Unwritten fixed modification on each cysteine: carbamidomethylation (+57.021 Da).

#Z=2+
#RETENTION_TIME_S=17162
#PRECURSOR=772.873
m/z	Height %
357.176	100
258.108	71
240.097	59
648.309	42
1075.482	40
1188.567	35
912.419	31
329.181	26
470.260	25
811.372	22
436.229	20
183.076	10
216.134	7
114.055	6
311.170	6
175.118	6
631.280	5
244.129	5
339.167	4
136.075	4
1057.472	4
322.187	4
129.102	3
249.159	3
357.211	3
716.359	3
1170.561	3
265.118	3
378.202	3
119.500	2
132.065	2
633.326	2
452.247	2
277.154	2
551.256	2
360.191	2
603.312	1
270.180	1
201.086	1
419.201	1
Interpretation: [+42.0106]-ASGVLYTYPDNFR
Est. probability: 99%
Alternatives: none found
PTMs: acetylation on the N-terminus; Theoretical neutral mass: 1543.7307 Da; Explained intensity: 96%; Bonds covered: 12 of 12; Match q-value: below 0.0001; From protein: Elongation factor 1-gamma (TRIADDRAFT_63207, B3RJK0); Protein positions: 2-14; Observed mass: 1543.731 Da
Peak assignments: y1 175.12; y2 322.19; y3 436.23; y4 551.26; y5 648.31; y6 811.37; y7 912.42; y8 1075.48; y9 1188.57; b1 114.06; b2 201.09; b3 258.11; b4 357.18; b5 470.26; b6 633.33; y3-NH3 419.20; y5-NH3 631.28; y8-H2O 1057.47; y9-H2O 1170.56; b2-H2O 183.08; b3-H2O 240.10; b4-H2O 339.17; b5-H2O 452.25; a4 329.18; int(SGV) 244.13; int(LY-CO) 249.16; int(YT) 265.12; int(GVL) 270.18; int(LY) 277.15; int(SGVL) 357.21; int(LYT-H2O) 360.19; int(LYT) 378.20; Y immonium 136.08

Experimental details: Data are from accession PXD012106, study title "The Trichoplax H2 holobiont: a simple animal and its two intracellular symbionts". Sample species: Trichoplax sp. H2. Sample details: material: whole animals. Digestion: trypsin. Instrument and fragmentation method: Q Exactive, HCD.